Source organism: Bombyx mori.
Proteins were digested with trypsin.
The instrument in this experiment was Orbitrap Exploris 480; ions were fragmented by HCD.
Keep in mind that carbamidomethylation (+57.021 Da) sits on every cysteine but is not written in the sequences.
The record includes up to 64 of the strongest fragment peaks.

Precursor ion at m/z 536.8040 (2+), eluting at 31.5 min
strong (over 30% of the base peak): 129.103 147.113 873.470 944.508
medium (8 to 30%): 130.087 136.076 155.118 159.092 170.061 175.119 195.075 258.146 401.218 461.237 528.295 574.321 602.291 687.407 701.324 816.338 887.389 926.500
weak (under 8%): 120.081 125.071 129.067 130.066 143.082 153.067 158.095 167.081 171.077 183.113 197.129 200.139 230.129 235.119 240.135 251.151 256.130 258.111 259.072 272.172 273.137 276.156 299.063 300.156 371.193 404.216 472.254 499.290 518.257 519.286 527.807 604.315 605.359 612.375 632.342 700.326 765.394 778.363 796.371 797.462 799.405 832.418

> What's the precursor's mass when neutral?
Computed: 1071.593 Da. Method: (m/z − 1.00728) × 2.

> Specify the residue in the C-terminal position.
That is lysine (K).

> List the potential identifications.
1. KAGELIGGAEK 99%

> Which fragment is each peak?
- 129.067: internal-AG
- 129.103: y(1)-H2O+
- 130.087: y(1)-NH3+
- 147.113: y(1)+
- 183.113: b(2)-NH3+
- 200.139: b(2)+
- 240.135: b(3)-NH3+
- 258.111: internal-AGE
- 258.146: y(2)-H2O+
- 276.156: y(2)+
- 300.156: internal-GEL
- 371.193: internal-AGEL
- 404.216: y(4)+
- 461.237: y(5)+
- 499.290: b(5)+
- 528.295: prec-NH3++
- 574.321: y(6)+
- 612.375: b(6)+
- 687.407: y(7)+
- 797.462: b(9)+
- 873.470: y(9)+
- 926.500: b(10)+
- 944.508: y(10)+

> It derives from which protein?
Perilipin-4-like (A0A8R2DLM7), residues 52 to 62 (shared; other genes: 21).

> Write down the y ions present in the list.
y1, y2, y4, y5, y6, y7, y9 and y10.